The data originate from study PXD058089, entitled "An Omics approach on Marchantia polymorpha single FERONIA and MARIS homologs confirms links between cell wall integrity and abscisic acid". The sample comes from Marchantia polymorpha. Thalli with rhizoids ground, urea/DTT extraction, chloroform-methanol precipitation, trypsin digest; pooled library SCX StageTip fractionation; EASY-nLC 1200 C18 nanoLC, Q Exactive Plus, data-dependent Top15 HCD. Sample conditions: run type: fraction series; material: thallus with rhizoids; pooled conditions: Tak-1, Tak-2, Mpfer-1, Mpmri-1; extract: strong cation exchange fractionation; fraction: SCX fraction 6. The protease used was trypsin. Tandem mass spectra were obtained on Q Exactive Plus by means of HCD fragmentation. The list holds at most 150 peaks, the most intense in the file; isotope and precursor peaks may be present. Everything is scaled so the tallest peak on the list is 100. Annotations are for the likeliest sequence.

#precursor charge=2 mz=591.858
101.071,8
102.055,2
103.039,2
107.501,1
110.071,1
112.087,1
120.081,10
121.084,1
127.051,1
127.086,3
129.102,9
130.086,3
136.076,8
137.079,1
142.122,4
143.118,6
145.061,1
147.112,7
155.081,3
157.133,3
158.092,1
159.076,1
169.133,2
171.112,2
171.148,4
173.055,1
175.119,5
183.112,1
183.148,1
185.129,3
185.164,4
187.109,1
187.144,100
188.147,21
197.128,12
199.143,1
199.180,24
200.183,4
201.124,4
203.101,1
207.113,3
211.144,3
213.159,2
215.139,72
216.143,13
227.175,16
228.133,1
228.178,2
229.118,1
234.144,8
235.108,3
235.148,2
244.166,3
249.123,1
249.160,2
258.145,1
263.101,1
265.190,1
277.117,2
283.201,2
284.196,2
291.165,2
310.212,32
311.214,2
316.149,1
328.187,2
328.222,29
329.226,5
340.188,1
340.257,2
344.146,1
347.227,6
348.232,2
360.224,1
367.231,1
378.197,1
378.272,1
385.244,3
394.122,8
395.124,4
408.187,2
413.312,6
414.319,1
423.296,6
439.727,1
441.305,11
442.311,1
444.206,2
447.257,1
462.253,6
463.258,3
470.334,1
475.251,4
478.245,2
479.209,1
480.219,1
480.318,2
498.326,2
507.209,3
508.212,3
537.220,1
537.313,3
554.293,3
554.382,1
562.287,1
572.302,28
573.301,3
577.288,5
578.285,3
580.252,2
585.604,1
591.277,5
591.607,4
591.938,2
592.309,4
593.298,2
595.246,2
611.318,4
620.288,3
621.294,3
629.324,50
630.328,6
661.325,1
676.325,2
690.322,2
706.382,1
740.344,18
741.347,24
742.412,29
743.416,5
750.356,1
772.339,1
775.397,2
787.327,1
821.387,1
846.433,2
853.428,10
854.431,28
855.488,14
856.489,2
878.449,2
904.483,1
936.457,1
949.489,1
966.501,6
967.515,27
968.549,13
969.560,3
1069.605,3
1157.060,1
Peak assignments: {"147.112": "y1 +K", "291.165": "y3 +SG", "378.197": "y4 +S", "475.251": "y5 +P", "572.302": "y6 +P", "629.324": "y7 +G", "742.412": "y8 +L", "855.488": "y9 +L", "215.139": "b2 +IT", "328.222": "b3 +L", "441.305": "b4 +L", "129.102": "y1-H2O", "130.086": "y1-NH3", "187.109": "y2-NH3", "554.293": "y6-H2O", "611.318": "y7-H2O", "197.128": "b2-H2O", "310.212": "b3-H2O", "423.296": "b4-H2O", "187.144": "a2", "413.312": "a4", "127.051": "int(SG-H2O)", "127.086": "int(GP-CO)", "143.118": "int(LG-CO)", "145.061": "int(SG)", "155.081": "int(GP)", "171.112": "int(LG)", "199.180": "int(LL-CO)", "227.175": "int(LL)", "284.196": "int(LLG)", "340.257": "int(LLL)", "188.147": "a2 M+1", "200.183": "int(LL-CO) M+1", "216.143": "b2 M+1", "228.178": "int(LL) M+1", "311.214": "b3-H2O M+1", "329.226": "b3 M+1", "414.319": "a4 M+1", "442.311": "b4 M+1", "573.301": "y6 M+1", "630.328": "y7 M+1", "743.416": "y8 M+1", "856.489": "y9 M+1"}
Proposed sequence: ITLLLGPPSSGK
Posterior probability: 0.99
Formula: C54H95N13O16 | Calculated mass: 1181.7020 Da | Explained intensity: 60% | Backbone bonds with an ion: 9 of 11 | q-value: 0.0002 | Protein match: ABC transporter domain-containing protein (AXG93_673s1320, A0A176WKS9) | Residues: 207-218 | Taxon: Marchantia polymorpha | Order not fixed by the main ion series: I1-T2, S10-G11